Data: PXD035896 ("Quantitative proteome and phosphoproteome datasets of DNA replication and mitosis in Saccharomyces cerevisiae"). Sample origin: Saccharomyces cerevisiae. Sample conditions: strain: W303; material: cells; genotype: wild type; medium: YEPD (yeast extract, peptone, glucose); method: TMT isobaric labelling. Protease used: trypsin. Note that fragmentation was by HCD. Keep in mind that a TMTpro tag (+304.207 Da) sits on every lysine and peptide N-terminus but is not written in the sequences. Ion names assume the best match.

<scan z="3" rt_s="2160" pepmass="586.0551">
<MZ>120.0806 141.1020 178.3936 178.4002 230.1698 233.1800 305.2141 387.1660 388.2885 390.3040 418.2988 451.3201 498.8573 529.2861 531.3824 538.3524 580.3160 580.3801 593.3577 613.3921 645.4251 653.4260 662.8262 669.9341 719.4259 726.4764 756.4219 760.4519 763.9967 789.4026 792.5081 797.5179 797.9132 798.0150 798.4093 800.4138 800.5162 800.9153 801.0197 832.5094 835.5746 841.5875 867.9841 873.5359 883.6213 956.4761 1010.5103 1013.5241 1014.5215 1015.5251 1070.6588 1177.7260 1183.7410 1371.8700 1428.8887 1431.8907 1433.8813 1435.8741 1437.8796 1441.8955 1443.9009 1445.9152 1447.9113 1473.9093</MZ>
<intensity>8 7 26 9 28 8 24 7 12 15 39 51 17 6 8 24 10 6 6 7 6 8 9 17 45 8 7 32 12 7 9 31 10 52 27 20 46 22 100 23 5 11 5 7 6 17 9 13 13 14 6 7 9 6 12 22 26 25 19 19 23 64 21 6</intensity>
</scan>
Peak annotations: 451.3201 is y1 | 883.6213 is y2 | 498.8573 is y3 2+ | 613.3921 is y5 2+ | 669.9341 is y6 2+ | 418.2988 is b1 | 531.3824 is b2 | 645.4251 is b3 | 760.4519 is b4 | 873.5359 is b5 | 653.4260 is b6 2+ | 390.3040 is a1 | 580.3801 is p-NH3 3+ | 305.2141 is tag ion
Top hit: ILNDLKK
Match confidence: 0.90
Also possible: IINDIKK, probability 0.10
Mods: only the fixed ones; Precursor mass error: -0.3 ppm; Matched intensity: 21%; Cleavages seen: 6 of 6; Observed mass: 1755.143 Da